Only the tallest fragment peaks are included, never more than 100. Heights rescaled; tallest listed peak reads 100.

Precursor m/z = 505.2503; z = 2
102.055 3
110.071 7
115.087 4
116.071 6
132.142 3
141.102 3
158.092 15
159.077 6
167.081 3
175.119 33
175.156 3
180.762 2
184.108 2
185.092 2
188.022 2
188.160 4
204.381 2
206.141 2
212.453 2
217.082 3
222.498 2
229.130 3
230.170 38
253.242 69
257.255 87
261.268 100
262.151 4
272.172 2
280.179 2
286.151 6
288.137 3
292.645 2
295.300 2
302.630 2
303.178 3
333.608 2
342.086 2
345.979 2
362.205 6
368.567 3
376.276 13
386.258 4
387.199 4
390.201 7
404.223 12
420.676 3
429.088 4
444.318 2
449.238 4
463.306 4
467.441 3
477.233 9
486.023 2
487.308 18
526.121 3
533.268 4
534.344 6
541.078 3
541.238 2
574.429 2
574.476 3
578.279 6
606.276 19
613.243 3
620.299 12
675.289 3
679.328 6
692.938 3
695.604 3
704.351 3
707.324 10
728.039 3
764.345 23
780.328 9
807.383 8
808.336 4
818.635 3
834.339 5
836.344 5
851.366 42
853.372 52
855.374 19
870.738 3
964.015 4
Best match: [TMT6plex]-C[Carbamidomethyl]SETGAR (confidence 99%)
Calculated mass: 1008.4861 Da
Precursor mass error: -0.1 ppm
Intensity explained: 28%
Backbone bonds with an ion: 6 of 6
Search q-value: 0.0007
Protein match: Uncharacterized protein (MGAL_10B054671, A0A8B6E647)
Protein positions: 484-490
Organism: Mytilus galloprovincialis
Precursor neutral mass: 1008.486 Da
Fragment annotation: imm(E) = 102.055; y1-NH3 = 158.092; y1 = 175.119; y2-NH3 = 229.130; tag ion = 230.170; y3-NH3 = 286.151; y3 = 303.178; a1 = 362.205; y4-NH3 = 387.199; b1 = 390.201; y4 = 404.223; a2 = 449.238; b2 = 477.233; y5 = 533.268; a3 = 578.279; b3 = 606.276; y6 = 620.299; a4 = 679.328; b4 = 707.324; b5 = 764.345

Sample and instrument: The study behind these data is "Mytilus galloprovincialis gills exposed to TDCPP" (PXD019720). Origin (species): Mytilus galloprovincialis. The sample: run type: fraction series; material: gills; mixed conditions: control, solvent control (acetone) and TDCPP 10 µg/L at 7 and 28 days; extract: high pH reversed-phase peptide fraction; fraction: fraction 1. Protease: trypsin. Measurements were performed with LTQ Orbitrap Elite as the instrument.